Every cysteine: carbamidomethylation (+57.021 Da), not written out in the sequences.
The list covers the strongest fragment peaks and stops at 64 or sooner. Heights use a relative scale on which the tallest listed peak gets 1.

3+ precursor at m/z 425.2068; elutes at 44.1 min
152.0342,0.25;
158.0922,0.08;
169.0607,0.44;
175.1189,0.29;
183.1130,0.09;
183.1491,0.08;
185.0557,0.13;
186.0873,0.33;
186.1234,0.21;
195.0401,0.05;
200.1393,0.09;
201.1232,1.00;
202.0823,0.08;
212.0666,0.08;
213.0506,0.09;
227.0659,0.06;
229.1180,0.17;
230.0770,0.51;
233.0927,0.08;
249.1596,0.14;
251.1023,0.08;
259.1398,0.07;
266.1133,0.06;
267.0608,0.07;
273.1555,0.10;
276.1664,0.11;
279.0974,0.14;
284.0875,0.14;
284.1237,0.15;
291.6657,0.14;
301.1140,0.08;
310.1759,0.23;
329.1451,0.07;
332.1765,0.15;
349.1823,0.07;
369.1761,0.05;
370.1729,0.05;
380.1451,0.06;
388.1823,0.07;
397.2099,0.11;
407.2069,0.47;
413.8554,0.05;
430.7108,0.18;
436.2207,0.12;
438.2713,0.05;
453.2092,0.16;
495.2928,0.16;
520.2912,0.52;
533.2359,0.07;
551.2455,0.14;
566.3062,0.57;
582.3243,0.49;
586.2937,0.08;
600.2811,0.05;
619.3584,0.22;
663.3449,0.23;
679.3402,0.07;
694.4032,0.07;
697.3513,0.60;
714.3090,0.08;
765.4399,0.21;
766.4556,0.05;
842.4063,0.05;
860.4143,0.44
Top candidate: GQDLYDSGKYK [confident]
PTMs: none | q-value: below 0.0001 | Stretches of unproven order: G1-Q2, Y10-K11
Explained peaks: y2 (310.1759) | y3 (438.2713) | y4 (495.2928) | y5 (582.3243) | y5++ (291.6657) | y6 (697.3513) | y6++ (349.1823) | y7 (860.4143) | y7++ (430.7108) | b2 (186.0873) | b3 (301.1140) | y6-H2O (679.3402) | y7-H2O (842.4063) | y10-NH3++ (600.2811) | b2-NH3 (169.0607) | b3-NH3 (284.0875) | a2 (158.0922) | internal SGK (273.1555) | internal DSGK (388.1823) | internal SGKY (436.2207)
Another precursor seems to contribute: DNVIMTR, 2+, precursor 424.72. Ions: y1 (175.1189) | b2 (230.0770) | y2 (276.1664) | b3 (329.1451) | y3 (407.2069) | y4 (520.2912) | y5 (619.3584)

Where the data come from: Species listed for the study: Alteromonas macleodii and Ruegeria pomeroyi DSS-3. Experimental condition: strain: DSS-3; material: cells; medium: glucose + acetate. Digested with trypsin. Instrument for these spectra: Orbitrap Fusion.